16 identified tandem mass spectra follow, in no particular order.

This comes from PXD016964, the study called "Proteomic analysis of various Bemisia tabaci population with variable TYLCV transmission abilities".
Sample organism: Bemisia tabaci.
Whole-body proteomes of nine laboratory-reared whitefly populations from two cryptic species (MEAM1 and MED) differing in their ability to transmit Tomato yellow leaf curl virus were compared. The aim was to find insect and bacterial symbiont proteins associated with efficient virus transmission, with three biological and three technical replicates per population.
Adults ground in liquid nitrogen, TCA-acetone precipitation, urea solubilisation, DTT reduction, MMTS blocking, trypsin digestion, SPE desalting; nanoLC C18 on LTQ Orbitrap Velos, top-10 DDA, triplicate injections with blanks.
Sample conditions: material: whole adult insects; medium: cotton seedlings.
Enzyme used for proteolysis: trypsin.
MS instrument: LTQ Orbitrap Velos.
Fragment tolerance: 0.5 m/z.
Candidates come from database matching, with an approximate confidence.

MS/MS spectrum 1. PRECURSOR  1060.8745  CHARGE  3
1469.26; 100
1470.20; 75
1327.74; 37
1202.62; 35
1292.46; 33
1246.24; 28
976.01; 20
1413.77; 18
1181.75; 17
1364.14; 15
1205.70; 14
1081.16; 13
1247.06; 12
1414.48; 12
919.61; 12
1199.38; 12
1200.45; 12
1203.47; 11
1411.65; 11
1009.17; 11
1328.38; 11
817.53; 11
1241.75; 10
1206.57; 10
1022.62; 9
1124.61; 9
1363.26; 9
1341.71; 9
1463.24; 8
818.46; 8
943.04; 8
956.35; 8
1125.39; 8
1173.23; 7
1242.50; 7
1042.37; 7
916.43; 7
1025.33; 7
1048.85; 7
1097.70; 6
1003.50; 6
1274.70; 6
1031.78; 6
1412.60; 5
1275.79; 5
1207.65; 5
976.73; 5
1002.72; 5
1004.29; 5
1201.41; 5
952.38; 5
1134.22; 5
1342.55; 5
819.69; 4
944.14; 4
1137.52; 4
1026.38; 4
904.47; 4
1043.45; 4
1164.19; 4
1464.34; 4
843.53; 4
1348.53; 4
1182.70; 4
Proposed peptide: GVVVTAYSPLGSPDRPWAKPGEPTIMDDPK - 0.98
Theoretical neutral mass: 3179.5961 Da
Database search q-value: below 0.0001
Fragment matches:
* 916.43 = y8
* 1199.38 = y11
* 919.61 = y16^2
* 1097.70 = y20^2
* 1202.62 = y22^2
* 1246.24 = y23^2
* 1363.26 = y25^2
* 1413.77 = y26^2
* 943.04 = y26^3
* 1463.24 = y27^2
* 976.01 = y27^3
* 1009.17 = y28^3
* 1181.75 = b23^2
* 1411.65 = b27^2
* 1469.26 = b28^2
* 1327.74 = y12 or y24^2

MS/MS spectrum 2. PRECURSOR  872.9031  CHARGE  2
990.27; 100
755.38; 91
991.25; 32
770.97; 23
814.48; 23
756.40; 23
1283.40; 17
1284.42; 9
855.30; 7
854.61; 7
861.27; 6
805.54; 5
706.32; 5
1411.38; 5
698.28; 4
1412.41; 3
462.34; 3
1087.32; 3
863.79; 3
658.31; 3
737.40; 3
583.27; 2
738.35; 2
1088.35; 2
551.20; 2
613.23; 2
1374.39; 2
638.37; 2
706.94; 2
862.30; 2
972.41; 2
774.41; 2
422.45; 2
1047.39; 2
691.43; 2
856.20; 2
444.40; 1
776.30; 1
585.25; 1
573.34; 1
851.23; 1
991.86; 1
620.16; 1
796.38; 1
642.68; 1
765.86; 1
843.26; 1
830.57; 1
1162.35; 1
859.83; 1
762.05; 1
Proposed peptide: VDRPDDYEPPVQESV - 0.99
Theoretical neutral mass: 1743.7952 Da
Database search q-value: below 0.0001
Fragment matches:
* 462.34 = y4
* 658.31 = y6
* 755.38 = y7
* 1374.39 = y12
* 583.27 = b5
* 698.28 = b6
* 861.27 = b7
* 990.27 = b8
* 1087.32 = b9
* 1283.40 = b11
* 1411.38 = b12
* 706.32 = b12^2
* 770.97 = b13^2
* 737.40 = y7-H2O
* 814.48 = b14^2 or y14-H2O^2
* 863.79 = precursor-H2O^2
* 756.40 = y7 isotope
* 862.30 = b7 isotope
* 991.25 = b8 isotope
* 1088.35 = b9 isotope
* 1284.42 = b11 isotope
* 1412.41 = b12 isotope

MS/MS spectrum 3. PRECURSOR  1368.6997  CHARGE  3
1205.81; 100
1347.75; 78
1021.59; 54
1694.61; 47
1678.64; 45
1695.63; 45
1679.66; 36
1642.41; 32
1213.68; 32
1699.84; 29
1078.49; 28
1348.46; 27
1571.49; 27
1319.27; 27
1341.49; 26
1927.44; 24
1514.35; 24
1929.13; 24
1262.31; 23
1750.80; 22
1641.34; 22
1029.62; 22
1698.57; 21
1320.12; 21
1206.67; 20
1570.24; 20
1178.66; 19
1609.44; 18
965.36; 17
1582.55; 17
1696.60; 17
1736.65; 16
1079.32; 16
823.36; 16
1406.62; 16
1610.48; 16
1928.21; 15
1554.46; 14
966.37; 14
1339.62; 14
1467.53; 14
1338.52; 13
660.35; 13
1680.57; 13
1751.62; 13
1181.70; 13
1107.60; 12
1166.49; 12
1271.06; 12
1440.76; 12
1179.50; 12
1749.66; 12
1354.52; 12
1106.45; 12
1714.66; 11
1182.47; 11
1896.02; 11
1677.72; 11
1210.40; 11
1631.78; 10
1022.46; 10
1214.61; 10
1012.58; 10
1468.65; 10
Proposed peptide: HLDQLTDAAIM[Oxidation]ELNLPTGIPFVYELDENFKPVVSMK - 0.90
Theoretical neutral mass: 4103.0635 Da
Fragment matches:
* 660.35 = y6
* 1178.66 = y10
* 1406.62 = y12
* 1698.57 = y14
* 1021.59 = y17^2
* 1106.45 = y19^2
* 1205.81 = y21^2
* 1262.31 = y22^2
* 1319.27 = y23^2
* 1570.24 = y27^2
* 1641.34 = y29^2
* 1749.66 = y31^2
* 1927.44 = y34^2
* 823.36 = b7
* 965.36 = b9
* 1354.52 = b12
* 1467.53 = b13
* 1694.61 = b15
* 1677.72 = b15-NH3
* 1078.49 = b10 or y18^2
* 1179.50 = y10 isotope
* 1468.65 = b13 isotope
* 1695.63 = b15 isotope

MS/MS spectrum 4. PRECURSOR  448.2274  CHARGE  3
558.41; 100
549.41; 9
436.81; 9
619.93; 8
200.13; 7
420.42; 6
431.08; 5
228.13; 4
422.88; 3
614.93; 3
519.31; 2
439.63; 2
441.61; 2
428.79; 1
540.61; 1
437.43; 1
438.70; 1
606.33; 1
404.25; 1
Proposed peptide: NIIHGSDSVDSAK - 0.90
Theoretical neutral mass: 1341.6525 Da
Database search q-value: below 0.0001
Fragment matches:
* 420.42 = y4
* 519.31 = y5
* 606.33 = y6
* 558.41 = y11^2
* 614.93 = y12^2
* 228.13 = b2
* 549.41 = y11-H2O^2

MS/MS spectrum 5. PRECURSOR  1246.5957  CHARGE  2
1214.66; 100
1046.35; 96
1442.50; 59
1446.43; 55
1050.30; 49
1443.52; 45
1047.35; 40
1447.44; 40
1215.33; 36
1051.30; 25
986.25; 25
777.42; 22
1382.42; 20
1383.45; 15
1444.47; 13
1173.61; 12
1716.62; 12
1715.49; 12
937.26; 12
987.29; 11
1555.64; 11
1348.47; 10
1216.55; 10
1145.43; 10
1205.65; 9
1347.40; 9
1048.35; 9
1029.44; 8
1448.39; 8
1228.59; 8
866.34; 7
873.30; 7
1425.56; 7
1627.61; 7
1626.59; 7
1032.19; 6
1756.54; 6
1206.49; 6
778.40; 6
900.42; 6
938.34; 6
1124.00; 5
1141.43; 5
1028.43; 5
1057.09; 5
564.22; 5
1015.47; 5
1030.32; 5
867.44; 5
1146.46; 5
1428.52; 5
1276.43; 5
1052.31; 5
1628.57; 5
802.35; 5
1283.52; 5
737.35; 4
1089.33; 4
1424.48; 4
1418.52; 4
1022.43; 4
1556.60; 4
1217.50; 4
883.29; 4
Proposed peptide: SVEM[Oxidation]HHEALPEAVPGDNVGFNVK - 0.99
Theoretical neutral mass: 2491.1802 Da
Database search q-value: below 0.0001
Fragment matches:
* 564.22 = y5
* 777.42 = y7
* 1046.35 = y10
* 1145.43 = y11
* 1442.50 = y14
* 1555.64 = y15
* 1626.59 = y16
* 1015.47 = y19^2
* 737.35 = b6
* 866.34 = b7
* 937.26 = b8
* 1050.30 = b9
* 1276.43 = b11
* 1347.40 = b12
* 1446.43 = b13
* 1715.49 = b16
* 1173.61 = b22^2
* 1028.43 = y10-H2O
* 1029.44 = y10-NH3
* 1424.48 = y14-H2O
* 1425.56 = y14-NH3
* 1032.19 = b9-H2O
* 1428.52 = b13-H2O
* 1022.43 = a9
* 1418.52 = a13
* 938.34 = b8 isotope
* 1030.32 = y10-NH3 isotope
* 1047.35 = y10 isotope
* 1051.30 = b9 isotope
* 1146.46 = y11 isotope
* 1443.52 = y14 isotope
* 1447.44 = b13 isotope
* 1556.60 = y15 isotope
* 1627.61 = y16 isotope
* 1716.62 = b16 isotope

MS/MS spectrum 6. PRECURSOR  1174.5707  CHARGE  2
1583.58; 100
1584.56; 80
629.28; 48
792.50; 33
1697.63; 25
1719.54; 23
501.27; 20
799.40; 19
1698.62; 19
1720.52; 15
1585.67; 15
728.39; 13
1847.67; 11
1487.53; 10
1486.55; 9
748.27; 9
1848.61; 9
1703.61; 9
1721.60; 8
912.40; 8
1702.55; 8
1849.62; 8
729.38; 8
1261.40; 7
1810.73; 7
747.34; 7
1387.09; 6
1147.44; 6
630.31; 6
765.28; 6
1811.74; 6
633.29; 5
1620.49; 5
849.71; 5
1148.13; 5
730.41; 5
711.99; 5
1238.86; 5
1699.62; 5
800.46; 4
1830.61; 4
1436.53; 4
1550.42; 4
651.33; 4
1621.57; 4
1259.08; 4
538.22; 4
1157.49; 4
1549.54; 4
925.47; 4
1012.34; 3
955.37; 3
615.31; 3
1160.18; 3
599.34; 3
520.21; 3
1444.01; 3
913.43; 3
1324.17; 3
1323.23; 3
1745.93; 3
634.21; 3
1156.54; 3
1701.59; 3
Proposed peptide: TC[Methylthio]SSIINPPQSC[Methylthio]ILAVGAPQTR - 0.99
Theoretical neutral mass: 2347.1157 Da
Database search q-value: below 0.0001
Fragment matches:
* 501.27 = y4
* 629.28 = y6
* 728.39 = y7
* 799.40 = y8
* 912.40 = y9
* 1261.40 = y12
* 1486.55 = y14
* 1583.58 = y15
* 792.50 = y15^2
* 1697.63 = y16
* 1810.73 = y17
* 538.22 = b5
* 765.28 = b7
* 1323.23 = b12
* 1436.53 = b13
* 1549.54 = b14
* 1620.49 = b15
* 1719.54 = b16
* 1847.67 = b18
* 520.21 = b5-H2O
* 633.29 = b6-H2O
* 748.27 = b7-NH3
* 1701.59 = b16-H2O
* 1702.55 = b16-NH3
* 1830.61 = b18-NH3
* 630.31 = y6 isotope
* 729.38 = y7 isotope
* 800.46 = y8 isotope
* 913.43 = y9 isotope
* 1324.17 = b12 isotope
* 1487.53 = y14 isotope
* 1550.42 = b14 isotope
* 1584.56 = y15 isotope
* 1621.57 = b15 isotope
* 1698.62 = y16 isotope
* 1703.61 = b16-NH3 isotope
* 1720.52 = b16 isotope
* 1811.74 = y17 isotope
* 1848.61 = b18 isotope

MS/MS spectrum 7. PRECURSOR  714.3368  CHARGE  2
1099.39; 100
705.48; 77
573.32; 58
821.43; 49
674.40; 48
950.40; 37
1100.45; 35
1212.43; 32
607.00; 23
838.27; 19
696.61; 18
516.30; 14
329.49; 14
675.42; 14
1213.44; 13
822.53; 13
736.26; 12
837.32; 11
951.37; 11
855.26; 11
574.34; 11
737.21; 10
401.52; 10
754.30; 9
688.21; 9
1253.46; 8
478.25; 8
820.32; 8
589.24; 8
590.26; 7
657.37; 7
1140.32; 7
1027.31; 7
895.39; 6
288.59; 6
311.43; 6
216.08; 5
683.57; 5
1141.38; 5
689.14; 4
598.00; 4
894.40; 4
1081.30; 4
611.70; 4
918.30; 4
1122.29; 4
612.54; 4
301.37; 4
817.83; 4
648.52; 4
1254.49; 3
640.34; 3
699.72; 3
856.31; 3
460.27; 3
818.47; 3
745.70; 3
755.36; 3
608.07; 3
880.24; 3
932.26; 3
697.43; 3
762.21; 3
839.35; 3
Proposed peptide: NTLC[Methylthio]EFTGDILR - 0.99
Theoretical neutral mass: 1426.6585 Da
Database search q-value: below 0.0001
Fragment matches:
* 401.52 = y3
* 516.30 = y4
* 573.32 = y5
* 674.40 = y6
* 821.43 = y7
* 950.40 = y8
* 1099.39 = y9
* 1212.43 = y10
* 216.08 = b2
* 478.25 = b4
* 754.30 = b6
* 855.26 = b7
* 1027.31 = b9
* 1140.32 = b10
* 1253.46 = b11
* 460.27 = b4-H2O
* 589.24 = b5-H2O
* 736.26 = b6-H2O
* 837.32 = b7-H2O
* 838.27 = b7-NH3
* 894.40 = b8-H2O
* 895.39 = b8-NH3
* 607.00 = y10^2 or b5
* 705.48 = precursor-H2O^2
* 574.34 = y5 isotope
* 675.42 = y6 isotope
* 755.36 = b6 isotope
* 822.53 = y7 isotope
* 839.35 = b7-NH3 isotope
* 856.31 = b7 isotope
* 951.37 = y8 isotope
* 1100.45 = y9 isotope
* 1141.38 = b10 isotope
* 1213.44 = y10 isotope
* 1254.49 = b11 isotope

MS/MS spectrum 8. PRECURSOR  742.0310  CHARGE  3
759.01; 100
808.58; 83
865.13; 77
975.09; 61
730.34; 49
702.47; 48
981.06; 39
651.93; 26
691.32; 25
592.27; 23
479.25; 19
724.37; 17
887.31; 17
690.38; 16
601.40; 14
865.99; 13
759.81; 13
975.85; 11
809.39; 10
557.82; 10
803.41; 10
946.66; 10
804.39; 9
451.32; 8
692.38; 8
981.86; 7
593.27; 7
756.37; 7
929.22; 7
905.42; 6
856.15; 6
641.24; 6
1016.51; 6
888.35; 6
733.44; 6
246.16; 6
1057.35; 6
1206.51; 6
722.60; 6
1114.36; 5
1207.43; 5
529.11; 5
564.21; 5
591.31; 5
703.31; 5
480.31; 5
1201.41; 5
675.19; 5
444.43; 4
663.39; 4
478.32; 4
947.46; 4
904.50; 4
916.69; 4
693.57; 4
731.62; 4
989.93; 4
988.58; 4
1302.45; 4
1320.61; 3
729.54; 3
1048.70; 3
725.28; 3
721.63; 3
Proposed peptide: QFGYIVLTTSGGIMDHEEAR - 0.99
Theoretical neutral mass: 2223.0630 Da
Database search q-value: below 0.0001
Fragment matches:
* 246.16 = y2
* 641.24 = y5
* 756.37 = y6
* 887.31 = y7
* 1057.35 = y9
* 1114.36 = y10
* 557.82 = y10^2
* 1201.41 = y11
* 601.40 = y11^2
* 1302.45 = y12
* 651.93 = y12^2
* 702.47 = y13^2
* 759.01 = y14^2
* 808.58 = y15^2
* 865.13 = y16^2
* 946.66 = y17^2
* 975.09 = y18^2
* 1048.70 = y19^2
* 989.93 = b18^2
* 479.25 = b4-NH3
* 591.31 = b5-H2O
* 690.38 = b6-H2O
* 691.32 = b6-NH3
* 803.41 = b7-H2O
* 904.50 = b8-H2O
* 905.42 = b8-NH3
* 981.06 = b18-H2O^2
* 592.27 = b5-NH3 or y11-H2O^2
* 480.31 = b4-NH3 isotope
* 692.38 = b6-NH3 isotope
* 888.35 = y7 isotope

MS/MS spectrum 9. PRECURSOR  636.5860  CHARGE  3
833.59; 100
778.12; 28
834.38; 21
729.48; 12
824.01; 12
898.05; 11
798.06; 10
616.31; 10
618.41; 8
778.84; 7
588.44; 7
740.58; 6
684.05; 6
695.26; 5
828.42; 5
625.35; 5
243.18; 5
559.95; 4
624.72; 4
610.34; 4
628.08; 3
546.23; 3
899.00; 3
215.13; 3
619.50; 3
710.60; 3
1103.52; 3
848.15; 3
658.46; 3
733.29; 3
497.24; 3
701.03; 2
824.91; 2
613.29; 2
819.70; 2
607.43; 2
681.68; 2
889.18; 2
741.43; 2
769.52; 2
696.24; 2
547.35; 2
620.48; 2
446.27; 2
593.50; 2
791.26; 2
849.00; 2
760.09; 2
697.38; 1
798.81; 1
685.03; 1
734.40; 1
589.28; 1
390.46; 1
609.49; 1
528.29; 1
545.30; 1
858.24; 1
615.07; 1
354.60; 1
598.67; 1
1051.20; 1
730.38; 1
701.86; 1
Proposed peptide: C[Methylthio]GFPGPQGPYYC[Methylthio]GVGADK - 0.90
Theoretical neutral mass: 1906.7511 Da
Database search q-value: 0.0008
Fragment matches:
* 546.23 = y6
* 695.26 = y7
* 559.95 = y10^2
* 588.44 = y11^2
* 701.03 = y13^2
* 729.48 = y14^2
* 778.12 = y15^2
* 733.29 = b7
* 607.43 = b11^2
* 681.68 = b12^2
* 824.01 = b16^2
* 696.24 = y7 isotope
* 734.40 = b7 isotope

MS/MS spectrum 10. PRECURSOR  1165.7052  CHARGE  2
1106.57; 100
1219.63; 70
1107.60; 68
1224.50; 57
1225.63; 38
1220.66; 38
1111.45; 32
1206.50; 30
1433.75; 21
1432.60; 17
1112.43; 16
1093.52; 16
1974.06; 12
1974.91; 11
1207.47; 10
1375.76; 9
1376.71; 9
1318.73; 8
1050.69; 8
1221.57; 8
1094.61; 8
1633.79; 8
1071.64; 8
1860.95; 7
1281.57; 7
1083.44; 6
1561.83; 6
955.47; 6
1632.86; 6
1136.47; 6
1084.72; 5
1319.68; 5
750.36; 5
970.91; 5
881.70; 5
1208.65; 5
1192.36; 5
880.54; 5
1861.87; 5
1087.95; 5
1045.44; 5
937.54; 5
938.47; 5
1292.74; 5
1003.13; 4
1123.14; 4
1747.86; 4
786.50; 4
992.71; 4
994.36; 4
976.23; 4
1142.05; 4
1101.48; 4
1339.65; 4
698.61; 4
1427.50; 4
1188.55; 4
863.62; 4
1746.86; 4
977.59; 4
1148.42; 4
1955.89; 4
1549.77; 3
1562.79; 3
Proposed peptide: LLTGVTIAEGGVLPNIQAILLPK - 0.90
Theoretical neutral mass: 2329.3985 Da
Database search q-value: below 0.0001
Fragment matches:
* 1106.57 = y10
* 1219.63 = y11
* 1318.73 = y12
* 1375.76 = y13
* 1432.60 = y14
* 1561.83 = y15
* 1632.86 = y16
* 955.47 = b10
* 1111.45 = b12
* 1224.50 = b13
* 1747.86 = b18
* 1860.95 = b19
* 1974.06 = b20
* 880.54 = b9-H2O
* 937.54 = b10-H2O
* 994.36 = b11-H2O
* 1093.52 = b12-H2O
* 1206.50 = b13-H2O
* 1094.61 = b12-H2O isotope
* 1107.60 = y10 isotope
* 1112.43 = b12 isotope
* 1207.47 = b13-H2O isotope
* 1220.66 = y11 isotope
* 1225.63 = b13 isotope
* 1319.68 = y12 isotope
* 1376.71 = y13 isotope
* 1562.79 = y15 isotope
* 1861.87 = b19 isotope
* 1974.91 = b20 isotope

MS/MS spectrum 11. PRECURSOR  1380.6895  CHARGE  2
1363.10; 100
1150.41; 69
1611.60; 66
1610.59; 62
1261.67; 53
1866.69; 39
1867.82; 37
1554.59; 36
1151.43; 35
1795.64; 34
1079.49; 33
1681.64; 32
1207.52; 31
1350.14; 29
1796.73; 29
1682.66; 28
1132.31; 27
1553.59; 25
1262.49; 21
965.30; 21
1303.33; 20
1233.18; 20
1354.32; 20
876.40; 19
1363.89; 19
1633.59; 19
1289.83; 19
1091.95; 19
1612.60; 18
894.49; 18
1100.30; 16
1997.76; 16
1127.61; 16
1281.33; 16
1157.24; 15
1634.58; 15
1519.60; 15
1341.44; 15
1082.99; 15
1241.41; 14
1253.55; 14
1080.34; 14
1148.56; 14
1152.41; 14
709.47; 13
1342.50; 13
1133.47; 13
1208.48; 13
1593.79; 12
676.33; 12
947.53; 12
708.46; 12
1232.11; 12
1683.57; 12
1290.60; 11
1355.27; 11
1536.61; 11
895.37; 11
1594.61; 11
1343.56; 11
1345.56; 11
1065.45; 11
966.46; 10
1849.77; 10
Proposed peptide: HTGPGILSMANAGPNTNGSQFFITTVK - 0.99
Theoretical neutral mass: 2759.3701 Da
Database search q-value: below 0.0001
Fragment matches:
* 1241.41 = y11
* 1342.50 = y12
* 1553.59 = y14
* 1610.59 = y15
* 1681.64 = y16
* 1795.64 = y17
* 1866.69 = y18
* 1997.76 = y19
* 1233.18 = y24^2
* 1261.67 = y25^2
* 676.33 = b7
* 965.30 = b10
* 1079.49 = b11
* 1150.41 = b12
* 1519.60 = b16
* 1633.59 = b17
* 1100.30 = b22^2
* 1536.61 = y14-NH3
* 1849.77 = y18-NH3
* 1132.31 = b12-H2O
* 1207.52 = b13 or b24^2
* 966.46 = b10 isotope
* 1080.34 = b11 isotope
* 1133.47 = b12-H2O isotope
* 1151.43 = b12 isotope
* 1343.56 = y12 isotope
* 1611.60 = y15 isotope
* 1634.58 = b17 isotope
* 1682.66 = y16 isotope
* 1796.73 = y17 isotope
* 1867.82 = y18 isotope

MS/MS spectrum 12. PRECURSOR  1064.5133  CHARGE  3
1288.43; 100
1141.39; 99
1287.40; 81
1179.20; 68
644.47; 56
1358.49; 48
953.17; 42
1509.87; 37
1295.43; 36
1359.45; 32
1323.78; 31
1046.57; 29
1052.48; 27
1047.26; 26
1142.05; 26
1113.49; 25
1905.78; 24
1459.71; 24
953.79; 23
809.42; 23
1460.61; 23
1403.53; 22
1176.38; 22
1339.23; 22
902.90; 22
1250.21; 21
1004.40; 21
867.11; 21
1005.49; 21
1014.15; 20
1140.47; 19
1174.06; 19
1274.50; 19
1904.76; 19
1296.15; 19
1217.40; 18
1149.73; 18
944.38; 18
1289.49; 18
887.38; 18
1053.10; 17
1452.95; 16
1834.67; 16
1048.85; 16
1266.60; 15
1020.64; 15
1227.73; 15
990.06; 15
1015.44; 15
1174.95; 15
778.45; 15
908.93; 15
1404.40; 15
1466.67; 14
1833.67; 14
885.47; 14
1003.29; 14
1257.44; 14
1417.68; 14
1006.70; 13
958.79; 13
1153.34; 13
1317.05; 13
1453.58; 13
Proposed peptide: ALALGASTAMMGSLLAGTSEAPGEYFFSDGIR - 0.90
Theoretical neutral mass: 3190.5315 Da
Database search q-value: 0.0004
Fragment matches:
* 1004.40 = y8
* 1287.40 = y11
* 644.47 = y11^2
* 1358.49 = y12
* 867.11 = y16^2
* 902.90 = y17^2
* 958.79 = y18^2
* 1015.44 = y19^2
* 1153.34 = y22^2
* 887.38 = b10
* 1459.71 = b16
* 809.42 = b18^2
* 1833.67 = b20
* 1904.76 = b21
* 953.17 = b21^2
* 1176.38 = b25^2
* 1452.95 = b30^2
* 1257.44 = b14-H2O
* 1359.45 = y12 isotope
* 1460.61 = b16 isotope
* 1834.67 = b20 isotope
* 1905.78 = b21 isotope

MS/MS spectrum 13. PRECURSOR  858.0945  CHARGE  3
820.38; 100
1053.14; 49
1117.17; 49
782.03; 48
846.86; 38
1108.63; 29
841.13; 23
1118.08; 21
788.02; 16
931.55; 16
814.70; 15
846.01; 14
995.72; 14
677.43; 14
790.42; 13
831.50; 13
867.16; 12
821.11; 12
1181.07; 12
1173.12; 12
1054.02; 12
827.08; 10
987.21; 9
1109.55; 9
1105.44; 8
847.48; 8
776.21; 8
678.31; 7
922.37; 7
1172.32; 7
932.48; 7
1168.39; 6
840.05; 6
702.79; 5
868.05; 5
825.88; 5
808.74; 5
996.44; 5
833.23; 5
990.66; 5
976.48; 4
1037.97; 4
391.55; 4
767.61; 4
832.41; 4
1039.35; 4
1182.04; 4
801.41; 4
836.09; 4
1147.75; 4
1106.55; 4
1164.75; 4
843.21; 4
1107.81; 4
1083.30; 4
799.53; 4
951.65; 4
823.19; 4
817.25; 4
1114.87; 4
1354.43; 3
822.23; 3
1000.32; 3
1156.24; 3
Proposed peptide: NPQQDQEAQEWIESVLGTKFPK - 0.99
Theoretical neutral mass: 2571.2605 Da
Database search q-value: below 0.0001
Fragment matches:
* 677.43 = y6
* 790.42 = y7
* 976.48 = y9
* 1105.44 = y10
* 767.61 = y13^2
* 831.50 = y14^2
* 867.16 = y15^2
* 931.55 = y16^2
* 995.72 = y17^2
* 1053.14 = y18^2
* 1117.17 = y19^2
* 1181.07 = y20^2
* 788.02 = y20^3
* 820.38 = y21^3
* 1039.35 = b9
* 1168.39 = b10
* 1354.43 = b11
* 678.31 = y6 isotope
* 1106.55 = y10 isotope

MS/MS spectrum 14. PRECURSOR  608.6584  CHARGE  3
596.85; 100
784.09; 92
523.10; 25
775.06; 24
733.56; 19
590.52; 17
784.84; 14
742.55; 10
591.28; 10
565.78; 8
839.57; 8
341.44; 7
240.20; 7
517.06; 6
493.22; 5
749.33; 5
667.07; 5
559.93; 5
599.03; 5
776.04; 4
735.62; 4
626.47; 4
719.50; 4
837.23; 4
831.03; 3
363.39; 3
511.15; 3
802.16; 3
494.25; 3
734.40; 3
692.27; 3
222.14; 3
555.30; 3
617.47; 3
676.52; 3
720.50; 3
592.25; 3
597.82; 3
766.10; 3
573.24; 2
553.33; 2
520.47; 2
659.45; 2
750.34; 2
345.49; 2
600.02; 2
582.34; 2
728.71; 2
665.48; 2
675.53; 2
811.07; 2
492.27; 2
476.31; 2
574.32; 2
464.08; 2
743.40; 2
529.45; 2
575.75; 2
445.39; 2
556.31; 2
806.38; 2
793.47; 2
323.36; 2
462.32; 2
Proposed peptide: EKPHVNVGTIGHVDHGK - 0.99
Theoretical neutral mass: 1822.9438 Da
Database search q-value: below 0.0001
Fragment matches:
* 555.30 = y5
* 692.27 = y6
* 749.33 = y7
* 617.47 = y12^2
* 667.07 = y13^2
* 784.09 = y15^2
* 523.10 = y15^3
* 565.78 = y16^3
* 742.55 = b14^2
* 775.06 = y15-H2O^2
* 573.24 = b5-H2O
* 733.56 = b14-H2O^2
* 750.34 = y7 isotope

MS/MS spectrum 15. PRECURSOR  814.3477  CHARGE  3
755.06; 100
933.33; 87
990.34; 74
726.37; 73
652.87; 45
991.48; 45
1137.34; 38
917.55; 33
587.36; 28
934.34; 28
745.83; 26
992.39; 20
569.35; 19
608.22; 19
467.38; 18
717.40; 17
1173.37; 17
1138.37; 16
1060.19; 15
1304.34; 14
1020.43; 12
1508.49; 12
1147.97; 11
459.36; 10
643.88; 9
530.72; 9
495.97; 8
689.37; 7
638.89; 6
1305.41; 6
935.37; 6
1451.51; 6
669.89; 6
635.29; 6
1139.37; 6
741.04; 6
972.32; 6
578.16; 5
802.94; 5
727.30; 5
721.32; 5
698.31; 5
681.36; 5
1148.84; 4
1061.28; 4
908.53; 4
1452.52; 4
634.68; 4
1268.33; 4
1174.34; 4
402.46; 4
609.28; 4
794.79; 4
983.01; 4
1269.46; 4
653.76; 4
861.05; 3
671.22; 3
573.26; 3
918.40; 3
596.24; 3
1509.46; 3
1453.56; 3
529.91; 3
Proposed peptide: DMHGETPYEIMFGPDIC[Methylthio]GPGTK - 0.99
Theoretical neutral mass: 2440.0208 Da
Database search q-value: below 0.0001
Fragment matches:
* 459.36 = y5
* 608.22 = y6
* 721.32 = y7
* 933.33 = y9
* 467.38 = y9^2
* 990.34 = y10
* 495.97 = y10^2
* 1137.34 = y11
* 569.35 = y11^2
* 1268.33 = y12
* 634.68 = y12^2
* 671.22 = b6
* 1060.19 = b9
* 530.72 = b9^2
* 1173.37 = b10
* 587.36 = b10^2
* 1304.34 = b11
* 652.87 = b11^2
* 1451.51 = b12
* 726.37 = b12^2
* 1508.49 = b13
* 755.06 = b13^2
* 861.05 = b15^2
* 917.55 = b16^2
* 1147.97 = b21^2
* 972.32 = y10-H2O
* 643.88 = b11-H2O^2
* 717.40 = b12-H2O^2
* 745.83 = b13-H2O^2
* 1020.43 = b18^2 or y19-H2O^2
* 609.28 = y6 isotope
* 934.34 = y9 isotope
* 991.48 = y10 isotope
* 1061.28 = b9 isotope
* 1138.37 = y11 isotope
* 1174.34 = b10 isotope
* 1269.46 = y12 isotope
* 1305.41 = b11 isotope
* 1452.52 = b12 isotope
* 1509.46 = b13 isotope

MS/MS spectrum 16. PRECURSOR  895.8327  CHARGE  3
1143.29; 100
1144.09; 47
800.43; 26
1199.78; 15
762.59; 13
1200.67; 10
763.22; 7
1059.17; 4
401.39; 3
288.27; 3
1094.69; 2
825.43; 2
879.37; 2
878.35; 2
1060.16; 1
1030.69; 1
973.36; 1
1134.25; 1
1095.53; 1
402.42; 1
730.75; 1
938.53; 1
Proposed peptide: TWLPAGDSLLQMIAIHLPSPVVAQK - 0.90
Theoretical neutral mass: 2684.4724 Da
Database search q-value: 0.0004
Fragment matches:
* 825.43 = y8
* 1059.17 = y20^2
* 1094.69 = y21^2
* 1143.29 = y22^2
* 762.59 = y22^3
* 1199.78 = y23^2
* 288.27 = b2
* 401.39 = b3
* 800.43 = y23^3 or a8
* 402.42 = b3 isotope